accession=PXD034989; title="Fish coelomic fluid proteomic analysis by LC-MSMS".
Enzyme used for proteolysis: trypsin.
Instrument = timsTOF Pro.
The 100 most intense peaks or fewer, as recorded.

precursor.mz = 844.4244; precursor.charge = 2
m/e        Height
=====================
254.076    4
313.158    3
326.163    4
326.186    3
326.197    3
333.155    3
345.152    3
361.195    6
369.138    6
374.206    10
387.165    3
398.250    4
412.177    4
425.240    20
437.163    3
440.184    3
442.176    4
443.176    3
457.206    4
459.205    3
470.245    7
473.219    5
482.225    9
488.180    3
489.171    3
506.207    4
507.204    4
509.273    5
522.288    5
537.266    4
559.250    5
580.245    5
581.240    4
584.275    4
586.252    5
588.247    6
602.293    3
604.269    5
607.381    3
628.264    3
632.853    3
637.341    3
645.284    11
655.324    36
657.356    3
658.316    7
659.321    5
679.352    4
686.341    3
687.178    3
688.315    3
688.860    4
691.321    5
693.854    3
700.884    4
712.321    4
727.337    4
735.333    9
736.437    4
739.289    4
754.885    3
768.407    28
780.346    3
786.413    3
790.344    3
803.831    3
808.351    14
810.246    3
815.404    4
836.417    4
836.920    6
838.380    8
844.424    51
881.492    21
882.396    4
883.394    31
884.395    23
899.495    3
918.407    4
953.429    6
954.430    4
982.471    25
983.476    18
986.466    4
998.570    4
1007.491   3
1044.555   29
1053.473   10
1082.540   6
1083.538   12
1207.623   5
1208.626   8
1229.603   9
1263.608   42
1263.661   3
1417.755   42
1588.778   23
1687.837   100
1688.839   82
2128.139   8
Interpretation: VPDLPITNFSQDWR, 99%
Modifications: none; Formula: C77H114N20O23; Calculated mass: 1686.8366 Da; Precursor mass error: -1.4 ppm; Matched intensity: 37%; Backbone bonds with an ion: 9 of 13; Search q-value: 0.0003; Neutral mass: 1686.834 Da; Residues whose order the peaks leave open: P2-D3, S10-D12, W13-R14
Assignments:
- 1687.84: parent
- 1688.84: parent 13C
- 844.42: parent 2+
- 1263.61: y(10)
- 1588.78: y(13)
- 425.24: b(4)
- 1053.47: y(8)
- 838.38: y(6)
- 361.20: y(2)
- 691.32: y(5)
- 522.29: b(5)
- 688.86: y(11) 2+
- 736.44: b(7)
- 459.21: y(3)-NH3